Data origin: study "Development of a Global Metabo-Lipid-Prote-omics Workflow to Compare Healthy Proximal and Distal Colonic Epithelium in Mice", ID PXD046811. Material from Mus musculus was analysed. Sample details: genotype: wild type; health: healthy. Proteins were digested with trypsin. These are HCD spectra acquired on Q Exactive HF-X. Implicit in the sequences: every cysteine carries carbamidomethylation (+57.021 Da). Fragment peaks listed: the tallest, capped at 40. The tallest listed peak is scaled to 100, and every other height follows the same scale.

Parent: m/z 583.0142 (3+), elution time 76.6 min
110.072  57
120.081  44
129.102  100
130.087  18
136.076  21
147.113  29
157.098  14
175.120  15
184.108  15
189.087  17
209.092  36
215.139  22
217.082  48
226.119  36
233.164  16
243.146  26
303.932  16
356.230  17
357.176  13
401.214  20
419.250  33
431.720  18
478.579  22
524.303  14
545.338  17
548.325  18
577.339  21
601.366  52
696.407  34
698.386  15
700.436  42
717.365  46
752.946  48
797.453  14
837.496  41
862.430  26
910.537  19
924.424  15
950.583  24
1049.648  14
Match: NKLDQVVIHVGALNVK
Probability correct: 99%
Mods: none
Chemical formula: C78H135N23O22
Share of listed intensity explained: 61%
Backbone bonds with an ion: 8 of 15
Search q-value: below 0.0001
From protein: N-acetylneuraminate lyase (Npl, Q9DCJ9)
Species: Mus musculus
Precursor neutral mass: 1746.021 Da
Order taken from the database: N1-K2, D4-V6, G11-V15
Peak annotations:
Imm-H: 110.072
y1-H2O+: 129.102
y1-NH3+: 130.087
y1+: 147.113
int(VG): 157.098
b2-NH3+: 226.119
b2+: 243.146
b3+: 356.230
int(LDQ): 357.176
y8++: 419.250
b9++: 524.303
prec-NH3+++: 577.339
y6+: 601.366
y13++: 696.407
b6+: 698.386
y7+: 700.436
y14++: 752.946
b7+: 797.453
y8+: 837.496
b8+: 910.537
y9+: 950.583
y10+: 1049.648